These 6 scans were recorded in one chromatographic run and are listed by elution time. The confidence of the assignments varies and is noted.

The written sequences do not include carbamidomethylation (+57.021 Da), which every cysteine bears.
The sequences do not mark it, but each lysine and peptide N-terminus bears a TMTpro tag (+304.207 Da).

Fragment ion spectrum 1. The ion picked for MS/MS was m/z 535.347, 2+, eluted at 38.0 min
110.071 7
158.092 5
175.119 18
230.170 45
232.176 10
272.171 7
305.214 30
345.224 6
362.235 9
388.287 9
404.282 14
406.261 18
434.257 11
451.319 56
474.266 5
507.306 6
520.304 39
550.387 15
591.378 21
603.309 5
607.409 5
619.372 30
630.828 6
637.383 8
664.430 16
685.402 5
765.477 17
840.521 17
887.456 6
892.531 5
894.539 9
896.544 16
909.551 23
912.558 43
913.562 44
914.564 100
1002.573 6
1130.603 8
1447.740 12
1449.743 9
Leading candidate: none found
Measured neutral mass: 1068.679 Da

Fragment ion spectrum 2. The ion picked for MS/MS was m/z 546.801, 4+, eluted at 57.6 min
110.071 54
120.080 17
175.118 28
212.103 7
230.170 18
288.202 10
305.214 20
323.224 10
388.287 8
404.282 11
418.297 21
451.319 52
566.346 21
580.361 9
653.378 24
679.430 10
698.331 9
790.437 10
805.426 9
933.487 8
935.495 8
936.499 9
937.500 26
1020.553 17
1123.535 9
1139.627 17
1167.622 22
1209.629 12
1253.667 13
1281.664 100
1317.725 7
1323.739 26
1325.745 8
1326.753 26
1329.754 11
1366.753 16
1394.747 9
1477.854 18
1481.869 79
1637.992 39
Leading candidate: RGPQGYGFNLHSDK (0.98)
Share of listed intensity explained: 47%; Measured neutral mass: 2183.175 Da
What each peak is: 1281.664 b9 | 110.071 Imm-H | 451.319 y1 | 653.378 y3 | 1167.622 b8 | 566.346 y2 | 305.214 cleaved tag | 1139.627 a8 | 1020.553 b7 | 120.080 Imm-F | 1366.753 a10 | 1253.667 a9 | 790.437 y4 | 1394.747 b10

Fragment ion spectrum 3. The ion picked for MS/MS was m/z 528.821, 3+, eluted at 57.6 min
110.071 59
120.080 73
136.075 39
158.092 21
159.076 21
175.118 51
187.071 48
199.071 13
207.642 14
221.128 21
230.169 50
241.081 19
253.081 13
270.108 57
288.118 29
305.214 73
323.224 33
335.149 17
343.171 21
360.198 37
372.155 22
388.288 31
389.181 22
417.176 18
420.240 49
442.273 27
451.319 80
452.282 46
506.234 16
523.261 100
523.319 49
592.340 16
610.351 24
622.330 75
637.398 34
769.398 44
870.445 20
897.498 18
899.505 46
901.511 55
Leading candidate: not identified
Measured neutral mass: 1583.441 Da

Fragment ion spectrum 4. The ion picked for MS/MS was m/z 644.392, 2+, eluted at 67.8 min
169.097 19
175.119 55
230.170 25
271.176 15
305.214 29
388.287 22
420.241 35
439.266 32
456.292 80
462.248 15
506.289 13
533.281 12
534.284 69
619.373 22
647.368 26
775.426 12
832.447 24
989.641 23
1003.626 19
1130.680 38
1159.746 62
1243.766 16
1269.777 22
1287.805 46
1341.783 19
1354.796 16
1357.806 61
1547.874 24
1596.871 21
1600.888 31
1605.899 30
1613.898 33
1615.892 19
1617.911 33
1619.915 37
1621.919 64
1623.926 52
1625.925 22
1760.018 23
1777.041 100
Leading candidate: no confident match
Measured neutral mass: 1286.769 Da

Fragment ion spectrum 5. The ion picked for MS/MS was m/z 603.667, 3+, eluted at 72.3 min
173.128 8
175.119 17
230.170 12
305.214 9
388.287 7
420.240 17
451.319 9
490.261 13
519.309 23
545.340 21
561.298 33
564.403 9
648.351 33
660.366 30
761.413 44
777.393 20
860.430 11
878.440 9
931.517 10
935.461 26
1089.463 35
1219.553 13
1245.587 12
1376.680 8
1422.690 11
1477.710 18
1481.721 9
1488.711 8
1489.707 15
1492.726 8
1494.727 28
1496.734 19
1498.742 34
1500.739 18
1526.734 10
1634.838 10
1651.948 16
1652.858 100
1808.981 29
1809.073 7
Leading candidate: GSLLGCSINISDIR (0.55)
Measured neutral mass: 1807.979 Da
What each peak is: 1808.981 prec | 175.119 y1 | 490.261 y4 | 305.214 cleaved tag

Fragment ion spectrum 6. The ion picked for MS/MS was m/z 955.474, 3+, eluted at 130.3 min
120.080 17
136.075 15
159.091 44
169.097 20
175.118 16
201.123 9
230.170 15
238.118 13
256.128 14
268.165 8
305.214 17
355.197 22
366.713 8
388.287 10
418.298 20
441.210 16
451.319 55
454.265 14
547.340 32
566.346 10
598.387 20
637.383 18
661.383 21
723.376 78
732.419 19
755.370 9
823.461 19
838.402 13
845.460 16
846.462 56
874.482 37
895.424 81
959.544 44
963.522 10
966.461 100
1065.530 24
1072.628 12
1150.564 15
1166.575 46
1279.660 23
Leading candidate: none found
Measured neutral mass: 2863.400 Da

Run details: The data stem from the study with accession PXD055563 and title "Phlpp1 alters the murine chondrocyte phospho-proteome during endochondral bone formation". The material is from Mus musculus. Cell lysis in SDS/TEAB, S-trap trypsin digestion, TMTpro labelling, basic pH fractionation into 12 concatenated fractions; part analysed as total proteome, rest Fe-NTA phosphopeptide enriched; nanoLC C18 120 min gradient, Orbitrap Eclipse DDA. Peptides were generated by digestion with trypsin.